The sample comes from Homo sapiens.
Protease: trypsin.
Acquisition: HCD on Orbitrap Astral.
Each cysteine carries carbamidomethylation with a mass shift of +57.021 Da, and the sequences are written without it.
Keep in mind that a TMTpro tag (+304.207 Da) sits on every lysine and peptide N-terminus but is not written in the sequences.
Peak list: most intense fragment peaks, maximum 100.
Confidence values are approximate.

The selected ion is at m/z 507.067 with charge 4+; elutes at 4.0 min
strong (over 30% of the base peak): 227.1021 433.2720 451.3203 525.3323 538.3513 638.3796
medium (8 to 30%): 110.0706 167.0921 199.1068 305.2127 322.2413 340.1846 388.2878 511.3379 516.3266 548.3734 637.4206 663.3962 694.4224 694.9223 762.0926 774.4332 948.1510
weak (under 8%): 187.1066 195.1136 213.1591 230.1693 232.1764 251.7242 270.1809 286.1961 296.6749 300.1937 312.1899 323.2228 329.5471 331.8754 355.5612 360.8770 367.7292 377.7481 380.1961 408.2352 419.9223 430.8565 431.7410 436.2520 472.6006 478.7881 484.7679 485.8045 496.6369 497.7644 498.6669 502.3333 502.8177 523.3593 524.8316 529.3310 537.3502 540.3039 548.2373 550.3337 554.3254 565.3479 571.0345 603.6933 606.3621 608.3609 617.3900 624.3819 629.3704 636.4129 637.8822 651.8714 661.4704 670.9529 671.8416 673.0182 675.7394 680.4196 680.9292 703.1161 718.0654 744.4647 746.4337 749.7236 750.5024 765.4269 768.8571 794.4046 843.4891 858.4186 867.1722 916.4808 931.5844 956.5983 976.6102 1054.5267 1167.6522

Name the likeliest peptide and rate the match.
#1 QPSKPEIVSK (near certain)

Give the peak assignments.
internal VS at 187.1066, internal PE-CO at 199.1068, internal IV at 213.1591, internal PE at 227.1021, internal IVS at 300.1937, cleaved tag at 305.2127, internal PEI at 340.1846, b1 at 433.2720, y1 at 451.3203, a2 at 502.3333, b4-H2O++ at 516.3266, b4++ at 525.3323, y2 at 538.3513, b5-NH3++ at 565.3479, internal PSK at 617.3900, b6-H2O++ at 629.3704, y3 at 637.4206, b6++ at 638.3796, b7++ at 694.9223, internal SKPE at 746.4337, y4 at 750.5024, internal PSKPE at 843.4891

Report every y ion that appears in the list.
y1, y2, y3 and y4.

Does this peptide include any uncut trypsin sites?
None were missed.

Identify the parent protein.
CD166 antigen (ALCAM, Q13740), residues 133 to 142.